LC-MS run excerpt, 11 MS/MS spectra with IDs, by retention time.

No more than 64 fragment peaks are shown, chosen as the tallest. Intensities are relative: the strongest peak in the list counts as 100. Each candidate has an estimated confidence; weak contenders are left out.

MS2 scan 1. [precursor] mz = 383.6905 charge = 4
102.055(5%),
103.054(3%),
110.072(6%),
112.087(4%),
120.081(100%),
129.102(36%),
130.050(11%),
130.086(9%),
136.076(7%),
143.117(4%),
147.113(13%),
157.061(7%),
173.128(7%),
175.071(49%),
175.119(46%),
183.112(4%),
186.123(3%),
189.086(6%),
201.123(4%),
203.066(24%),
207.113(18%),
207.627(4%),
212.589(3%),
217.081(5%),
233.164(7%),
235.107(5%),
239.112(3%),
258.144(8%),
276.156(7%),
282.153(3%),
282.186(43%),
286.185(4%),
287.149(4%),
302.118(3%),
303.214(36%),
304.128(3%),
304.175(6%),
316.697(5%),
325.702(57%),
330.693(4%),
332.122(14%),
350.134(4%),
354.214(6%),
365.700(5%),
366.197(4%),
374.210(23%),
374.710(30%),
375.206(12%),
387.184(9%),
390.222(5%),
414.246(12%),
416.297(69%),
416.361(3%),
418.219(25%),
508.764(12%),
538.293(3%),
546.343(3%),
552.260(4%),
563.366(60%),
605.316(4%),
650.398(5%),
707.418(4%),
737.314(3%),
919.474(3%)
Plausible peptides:
1) LDSLTHKVDSC[+57.0215]EK (0.90)
Labelled peaks: E immonium (102.055), H immonium (110.072), y_1-18 (129.102), y_1-17 (130.086), y_1 (147.113), a_2 (201.123), y_2-18 (258.144), y_2 (276.156), b_10^3+ (366.197), y_9^2+ (552.260), y_6 (737.314)

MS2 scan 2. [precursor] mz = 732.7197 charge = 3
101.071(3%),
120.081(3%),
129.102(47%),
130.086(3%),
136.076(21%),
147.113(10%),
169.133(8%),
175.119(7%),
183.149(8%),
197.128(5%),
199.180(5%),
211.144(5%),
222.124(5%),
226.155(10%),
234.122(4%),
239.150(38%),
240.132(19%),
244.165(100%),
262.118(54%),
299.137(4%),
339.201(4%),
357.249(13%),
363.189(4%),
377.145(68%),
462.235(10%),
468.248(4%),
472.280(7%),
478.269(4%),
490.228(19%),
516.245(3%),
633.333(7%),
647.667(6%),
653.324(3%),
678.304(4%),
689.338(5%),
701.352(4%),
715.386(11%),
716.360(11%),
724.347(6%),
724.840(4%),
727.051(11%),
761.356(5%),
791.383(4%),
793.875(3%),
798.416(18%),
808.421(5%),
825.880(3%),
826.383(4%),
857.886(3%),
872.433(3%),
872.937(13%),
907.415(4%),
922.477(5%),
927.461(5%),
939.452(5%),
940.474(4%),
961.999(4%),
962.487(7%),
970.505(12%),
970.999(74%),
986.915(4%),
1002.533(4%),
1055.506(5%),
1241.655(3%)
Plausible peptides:
1) QKPVEMSRPAAPLLNSNSEK (0.90)
Labelled peaks: a_1 (101.071), b_2-18^2+ (120.081), y_1-18 (129.102), y_1-17 (130.086), y_1 (147.113), b_2-18 (239.150), b_2-17 (240.132), y_3 (363.189), y_6 (678.304), precursor-17^3+ (727.051), y_7 (791.383), b_15-17^2+ (808.421), y_16^2+ (872.433), y_18-17^2+ (961.999), y_18^2+ (970.505)

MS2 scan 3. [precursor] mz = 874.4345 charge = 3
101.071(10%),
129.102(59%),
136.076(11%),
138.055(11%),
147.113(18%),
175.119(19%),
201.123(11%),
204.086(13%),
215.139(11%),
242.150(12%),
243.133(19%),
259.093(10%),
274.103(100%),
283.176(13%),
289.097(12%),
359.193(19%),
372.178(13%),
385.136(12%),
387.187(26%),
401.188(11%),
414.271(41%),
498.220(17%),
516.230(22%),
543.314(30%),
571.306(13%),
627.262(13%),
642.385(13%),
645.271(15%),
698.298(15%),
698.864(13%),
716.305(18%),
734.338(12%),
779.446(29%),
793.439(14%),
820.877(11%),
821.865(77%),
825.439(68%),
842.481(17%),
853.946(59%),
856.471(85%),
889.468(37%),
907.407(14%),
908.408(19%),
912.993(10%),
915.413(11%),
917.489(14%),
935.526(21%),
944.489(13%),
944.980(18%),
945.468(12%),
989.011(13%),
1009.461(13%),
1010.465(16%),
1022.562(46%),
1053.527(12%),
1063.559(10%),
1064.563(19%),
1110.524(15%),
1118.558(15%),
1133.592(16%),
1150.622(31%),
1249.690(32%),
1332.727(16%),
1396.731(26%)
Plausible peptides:
1) TGDLEEAQAGPGVM[+15.9949]VQSGVHVEGPLK (0.99)
Labelled peaks: Q immonium (101.071), y_1-18 (129.102), y_1 (147.113), int(LE-28) (215.139), int(LE) (243.133), int(EE) (259.093), b_3 (274.103), a_4 (359.193), int(LEE) (372.178), b_4 (387.187), int(PGVM[+15.9949]) (401.188), y_4 (414.271), b_5-18 (498.220), b_5 (516.230), y_5 (543.314), b_6-18 (627.262), y_6 (642.385), b_6 (645.271), b_7-18 (698.298), y_13^2+ (698.864), b_7 (716.305), y_7 (779.446), y_16-64^2+ (793.439), y_16^2+ (825.439), y_17^2+ (853.946), y_18^2+ (889.468), b_9 (915.413), y_9 (935.526), y_19-18^2+ (944.489), y_19-17^2+ (944.980), y_20^2+ (989.011), y_10 (1022.562), y_21^2+ (1053.527), y_11-17 (1133.592), y_11 (1150.622), y_12 (1249.690), y_13-64 (1332.727), y_13 (1396.731)

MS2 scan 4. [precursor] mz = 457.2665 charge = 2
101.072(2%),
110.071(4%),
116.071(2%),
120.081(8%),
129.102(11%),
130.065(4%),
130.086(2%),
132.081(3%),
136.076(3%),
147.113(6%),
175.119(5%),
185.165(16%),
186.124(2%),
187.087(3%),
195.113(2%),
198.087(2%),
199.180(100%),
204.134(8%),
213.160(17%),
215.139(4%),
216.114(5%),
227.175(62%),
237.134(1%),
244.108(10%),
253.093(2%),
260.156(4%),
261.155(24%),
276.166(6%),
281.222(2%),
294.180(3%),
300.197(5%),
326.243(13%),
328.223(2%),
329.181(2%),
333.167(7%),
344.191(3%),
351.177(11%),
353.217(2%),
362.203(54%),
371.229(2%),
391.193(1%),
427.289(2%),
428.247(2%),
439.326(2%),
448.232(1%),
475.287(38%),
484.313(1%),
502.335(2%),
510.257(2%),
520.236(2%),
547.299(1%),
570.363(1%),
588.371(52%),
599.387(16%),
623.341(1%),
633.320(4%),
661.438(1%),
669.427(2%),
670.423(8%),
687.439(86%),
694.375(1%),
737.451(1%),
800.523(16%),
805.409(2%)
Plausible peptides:
1) GWAPTILR (0.90)
Labelled peaks: y_1 (175.119), a_2 (216.114), b_2 (244.108), y_5^2+ (300.197), y_4 (502.335), y_5 (599.387), y_6 (670.423)
Probable co-eluting peptide: HVNPVQALSEFK (3+, m/z 456.91): y_1 (147.113), b_2 (237.134), y_2 (294.180), b_3 (351.177), b_4 (448.232), y_4 (510.257), b_5 (547.299), y_5 (623.341), y_6 (694.375)

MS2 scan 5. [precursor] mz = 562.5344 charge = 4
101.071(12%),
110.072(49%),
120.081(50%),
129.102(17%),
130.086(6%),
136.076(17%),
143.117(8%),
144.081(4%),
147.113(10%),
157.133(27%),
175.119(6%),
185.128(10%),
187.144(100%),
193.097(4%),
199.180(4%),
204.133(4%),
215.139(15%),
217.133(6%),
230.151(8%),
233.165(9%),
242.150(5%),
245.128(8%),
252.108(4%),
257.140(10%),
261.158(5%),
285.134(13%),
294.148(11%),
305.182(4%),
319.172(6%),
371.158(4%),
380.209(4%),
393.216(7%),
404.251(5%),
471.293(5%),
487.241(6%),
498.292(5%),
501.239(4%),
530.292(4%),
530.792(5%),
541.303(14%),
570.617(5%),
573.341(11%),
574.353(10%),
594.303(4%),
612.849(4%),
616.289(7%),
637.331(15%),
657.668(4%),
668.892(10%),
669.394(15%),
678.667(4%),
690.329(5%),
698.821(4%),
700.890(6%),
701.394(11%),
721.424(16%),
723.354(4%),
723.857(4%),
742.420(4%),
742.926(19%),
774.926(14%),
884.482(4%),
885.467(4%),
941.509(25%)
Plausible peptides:
1) TLFLHNHQSHFTFPFVM[+15.9949]K (0.90)
Labelled peaks: Q immonium (101.071), H immonium (110.072), F immonium (120.081), y_1-18 (129.102), y_1-17 (130.086), y_1 (147.113), a_2 (187.144), b_2 (215.139), y_2-64 (230.151), y_2 (294.148), y_5^2+ (319.172), y_3 (393.216), y_5-64 (573.341), y_5 (637.331), b_12-18^2+ (723.354), b_12-17^2+ (723.857)

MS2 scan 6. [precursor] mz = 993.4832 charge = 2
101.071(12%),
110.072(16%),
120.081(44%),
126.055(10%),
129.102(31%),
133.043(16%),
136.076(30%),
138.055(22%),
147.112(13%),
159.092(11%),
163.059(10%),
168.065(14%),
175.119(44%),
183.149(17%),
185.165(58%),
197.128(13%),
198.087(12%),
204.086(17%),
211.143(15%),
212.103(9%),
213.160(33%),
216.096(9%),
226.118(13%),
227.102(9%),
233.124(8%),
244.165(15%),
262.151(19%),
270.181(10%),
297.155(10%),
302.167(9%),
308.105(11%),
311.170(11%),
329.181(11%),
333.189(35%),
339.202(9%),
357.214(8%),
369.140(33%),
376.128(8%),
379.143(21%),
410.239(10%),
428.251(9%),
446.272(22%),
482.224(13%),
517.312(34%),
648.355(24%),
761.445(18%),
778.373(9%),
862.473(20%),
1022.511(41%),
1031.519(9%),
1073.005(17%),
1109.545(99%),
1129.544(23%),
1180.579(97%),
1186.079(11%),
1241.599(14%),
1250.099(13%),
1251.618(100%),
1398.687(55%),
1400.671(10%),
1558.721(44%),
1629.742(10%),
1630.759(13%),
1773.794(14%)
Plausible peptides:
1) LVGSAC[+57.0215]FAASC[+57.0215]TLMALASR (0.99)
Labelled peaks: F immonium (120.081), C(cam) immonium (133.043), y_1 (175.119), a_2 (185.165), int(GSA-18) (198.087), b_2 (213.160), int(GSA) (216.096), y_2 (262.151), b_3 (270.181), int(C[+57.0215]F) (308.105), y_3 (333.189), b_4-18 (339.202), b_4 (357.214), int(GSAC[+57.0215]) (376.128), int(AC[+57.0215]F) (379.143), b_5-18 (410.239), b_5 (428.251), y_4 (446.272), y_5 (517.312), y_6 (648.355), y_8 (862.473), y_9 (1022.511), y_10 (1109.545), y_11 (1180.579), y_12 (1251.618), y_13 (1398.687), y_14 (1558.721), y_15 (1629.742), y_15 iso1 (1630.759), y_17 (1773.794)

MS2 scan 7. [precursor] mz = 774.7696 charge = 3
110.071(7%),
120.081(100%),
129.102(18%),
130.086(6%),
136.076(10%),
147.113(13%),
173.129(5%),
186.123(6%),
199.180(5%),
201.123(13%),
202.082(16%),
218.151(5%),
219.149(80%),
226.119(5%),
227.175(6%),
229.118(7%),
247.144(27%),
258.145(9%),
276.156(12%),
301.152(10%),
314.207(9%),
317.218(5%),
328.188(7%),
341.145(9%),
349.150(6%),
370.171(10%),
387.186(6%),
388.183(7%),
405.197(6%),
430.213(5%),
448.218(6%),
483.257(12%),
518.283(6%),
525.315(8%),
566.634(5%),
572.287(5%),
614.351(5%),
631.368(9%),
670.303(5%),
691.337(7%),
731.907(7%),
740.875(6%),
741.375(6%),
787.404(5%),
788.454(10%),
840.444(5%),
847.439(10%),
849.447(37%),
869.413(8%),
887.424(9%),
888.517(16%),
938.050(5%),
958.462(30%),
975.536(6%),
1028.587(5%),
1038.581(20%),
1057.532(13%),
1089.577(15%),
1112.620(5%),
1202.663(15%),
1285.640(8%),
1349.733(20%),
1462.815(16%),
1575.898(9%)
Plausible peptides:
1) VFSNVSIILFLNKTDLLEEK (0.99)
Labelled peaks: F immonium (120.081), y_1-18 (129.102), y_1-17 (130.086), y_1 (147.113), int(SI-28) (173.129), int(II-28) (199.180), int(SI) (201.123), int(SN) (202.082), a_2 (219.149), int(II) (227.175), int(DL) (229.118), b_2 (247.144), y_2-18 (258.145), y_2 (276.156), int(SNV) (301.152), int(SII) (314.207), int(FSN) (349.150), y_3-18 (387.186), int(SNVS) (388.183), y_3 (405.197), b_4-18 (430.213), b_4 (448.218), y_4 (518.283), y_5 (631.368), y_12^2+ (731.907), y_13^2+ (788.454), y_7 (847.439), y_15^2+ (888.517), y_16^2+ (938.050), y_8 (975.536), y_18^2+ (1038.581), y_9 (1089.577), y_10 (1202.663), y_11 (1349.733), y_12 (1462.815), y_13 (1575.898)
Probable co-eluting peptide: SVTHFDSLAVIDIPGADTLDKLFDHAVAK (4+, m/z 774.66): y_2 (218.151), y_3 (317.218), y_5 (525.315), b_5 (572.287), y_7 (787.404), b_8 (887.424), b_9 (958.462), y_9 (1028.587), b_10 (1057.532), b_12 (1285.640)

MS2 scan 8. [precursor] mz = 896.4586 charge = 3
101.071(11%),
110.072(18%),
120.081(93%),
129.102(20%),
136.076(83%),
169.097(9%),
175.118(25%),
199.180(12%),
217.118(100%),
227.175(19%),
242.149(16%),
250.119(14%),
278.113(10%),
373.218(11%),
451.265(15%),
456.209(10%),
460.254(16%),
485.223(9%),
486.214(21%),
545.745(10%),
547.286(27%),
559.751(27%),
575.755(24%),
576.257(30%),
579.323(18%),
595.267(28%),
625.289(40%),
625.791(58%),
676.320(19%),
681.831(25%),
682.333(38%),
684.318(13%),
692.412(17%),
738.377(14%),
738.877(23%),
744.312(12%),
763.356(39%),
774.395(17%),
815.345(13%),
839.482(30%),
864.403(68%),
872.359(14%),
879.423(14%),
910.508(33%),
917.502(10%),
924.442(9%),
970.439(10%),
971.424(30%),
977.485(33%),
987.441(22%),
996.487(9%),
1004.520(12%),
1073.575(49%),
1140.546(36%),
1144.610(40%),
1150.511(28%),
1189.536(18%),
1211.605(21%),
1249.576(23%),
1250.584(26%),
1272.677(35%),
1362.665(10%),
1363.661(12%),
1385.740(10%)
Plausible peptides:
1) TSEHM[+15.9949]AAAGVFALLQAYAFLQYLR (0.99)
Labelled peaks: Q immonium (101.071), H immonium (110.072), F immonium (120.081), Y immonium (136.076), y_1 (175.118), y_3 (451.265), int(AFLQ) (460.254), b_10^2+ (486.214), b_11^2+ (559.751), y_4 (579.323), b_12^2+ (595.267), y_5 (692.412), b_7 (744.312), b_8 (815.345), y_6 (839.482), b_9 (872.359), y_7 (910.508), b_10 (971.424), y_8 (1073.575), y_9 (1144.610), b_12 (1189.536), y_10 (1272.677), y_11 (1385.740)

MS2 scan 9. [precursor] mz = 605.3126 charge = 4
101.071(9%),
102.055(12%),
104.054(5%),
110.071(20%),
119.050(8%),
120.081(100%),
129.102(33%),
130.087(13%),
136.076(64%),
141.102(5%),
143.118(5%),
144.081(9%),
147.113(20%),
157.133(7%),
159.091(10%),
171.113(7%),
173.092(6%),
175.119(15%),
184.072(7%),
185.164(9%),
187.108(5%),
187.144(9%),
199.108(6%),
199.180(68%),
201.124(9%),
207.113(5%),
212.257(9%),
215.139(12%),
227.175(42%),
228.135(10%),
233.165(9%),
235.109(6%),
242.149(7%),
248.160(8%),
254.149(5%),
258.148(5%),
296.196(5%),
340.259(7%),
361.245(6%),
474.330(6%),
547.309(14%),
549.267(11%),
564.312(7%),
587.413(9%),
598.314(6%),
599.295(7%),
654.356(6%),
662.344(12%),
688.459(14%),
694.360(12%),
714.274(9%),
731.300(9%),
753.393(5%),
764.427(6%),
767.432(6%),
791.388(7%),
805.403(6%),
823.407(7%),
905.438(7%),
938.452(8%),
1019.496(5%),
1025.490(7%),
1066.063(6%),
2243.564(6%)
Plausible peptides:
1) QLMDNEVLM[+15.9949]AFTSYATIILTK (0.90)
Labelled peaks: a_1 (101.071), E immonium (102.055), M immonium (104.054), F immonium (120.081), y_1-18 (129.102), y_1-17 (130.087), Y immonium (136.076), y_1 (147.113), b_2 (242.149), y_2 (248.160), int(IIL) (340.259), y_3 (361.245), y_4 (474.330), y_10-17^2+ (547.309), y_5 (587.413), y_6 (688.459), b_6-17 (714.274), b_6 (731.300)

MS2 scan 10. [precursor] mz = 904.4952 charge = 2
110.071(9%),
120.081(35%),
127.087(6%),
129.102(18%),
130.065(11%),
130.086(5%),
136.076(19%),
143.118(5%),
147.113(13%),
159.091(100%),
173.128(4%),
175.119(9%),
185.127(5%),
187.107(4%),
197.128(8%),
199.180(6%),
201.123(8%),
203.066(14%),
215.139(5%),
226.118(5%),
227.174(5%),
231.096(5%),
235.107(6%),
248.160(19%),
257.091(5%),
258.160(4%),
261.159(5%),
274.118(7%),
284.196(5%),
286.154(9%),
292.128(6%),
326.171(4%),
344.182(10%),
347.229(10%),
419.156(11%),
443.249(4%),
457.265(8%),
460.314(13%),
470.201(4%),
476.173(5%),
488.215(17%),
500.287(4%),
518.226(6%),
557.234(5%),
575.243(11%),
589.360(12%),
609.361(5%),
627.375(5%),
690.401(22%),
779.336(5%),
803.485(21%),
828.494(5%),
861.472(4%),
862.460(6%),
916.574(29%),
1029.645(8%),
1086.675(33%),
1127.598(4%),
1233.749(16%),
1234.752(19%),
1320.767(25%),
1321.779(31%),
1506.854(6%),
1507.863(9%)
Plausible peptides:
1) SDVWSFGILLTELVTK (0.99)
Labelled peaks: F immonium (120.081), y_1-18 (129.102), y_1-17 (130.086), y_1 (147.113), W immonium (159.091), int(VT-28) (173.128), int(LT-18) (197.128), int(IL-28) (199.180), int(VT) (201.123), b_2 (203.066), int(LT) (215.139), int(IL) (227.174), int(TE) (231.096), int(SF) (235.107), y_2 (248.160), int(VW-28) (258.160), int(WS) (274.118), int(GIL) (284.196), int(VW) (286.154), int(SFG) (292.128), int(LTE-18) (326.171), int(LTE) (344.182), y_3 (347.229), int(TELV) (443.249), int(LLTE) (457.265), y_4 (460.314), b_4-18 (470.201), b_4 (488.215), b_5-18 (557.234), b_5 (575.243), y_5 (589.360), y_6 (690.401), b_7 (779.336), y_7 (803.485), y_8 (916.574), y_9 (1029.645), y_10 (1086.675), y_11 (1233.749), y_11 iso1 (1234.752), y_12 (1320.767), y_12 iso1 (1321.779), y_13 (1506.854), y_13 iso1 (1507.863)

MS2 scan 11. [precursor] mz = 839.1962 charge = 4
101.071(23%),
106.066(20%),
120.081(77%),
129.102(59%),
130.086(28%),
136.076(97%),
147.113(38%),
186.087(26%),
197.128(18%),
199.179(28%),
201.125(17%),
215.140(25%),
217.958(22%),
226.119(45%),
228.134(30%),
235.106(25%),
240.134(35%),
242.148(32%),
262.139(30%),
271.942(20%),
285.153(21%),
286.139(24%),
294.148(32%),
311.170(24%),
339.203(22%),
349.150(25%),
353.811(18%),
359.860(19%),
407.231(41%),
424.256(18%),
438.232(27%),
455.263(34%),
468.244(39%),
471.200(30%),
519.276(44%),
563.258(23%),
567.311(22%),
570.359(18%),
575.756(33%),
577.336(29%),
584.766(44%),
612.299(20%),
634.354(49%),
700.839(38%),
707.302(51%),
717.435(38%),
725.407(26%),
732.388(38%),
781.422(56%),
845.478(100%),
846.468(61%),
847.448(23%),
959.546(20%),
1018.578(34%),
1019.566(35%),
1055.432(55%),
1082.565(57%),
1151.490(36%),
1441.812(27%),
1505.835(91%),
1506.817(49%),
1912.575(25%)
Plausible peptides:
1) QYDASAAYANLLIGAVNLPAAALGMLFGGILM[+15.9949]K (0.90)
Labelled peaks: a_1 (101.071), F immonium (120.081), y_1-18 (129.102), y_1-17 (130.086), Y immonium (136.076), y_1 (147.113), int(GAV) (228.134), int(PAA) (240.134), int(IGA) (242.148), int(AVN) (285.153), y_2 (294.148), int(PAAA) (311.170), int(YAN) (349.150), y_3 (407.231), int(VNLP) (424.256), y_6-64 (570.359), y_5 (577.336), y_6 (634.354), b_7 (707.302), y_7 (781.422), y_10-64 (1018.578), b_10 (1055.432), y_10 (1082.565), b_11-17 (1151.490), y_15-64 (1441.812), y_15 (1505.835)

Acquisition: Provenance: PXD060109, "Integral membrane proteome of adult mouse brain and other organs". In terms of species, the sample is from Mus musculus. Recorded for this sample: genotype: wild type; material: lung; extract: integral membrane fraction (carbonate-extracted); time: adult. The sample was digested using trypsin.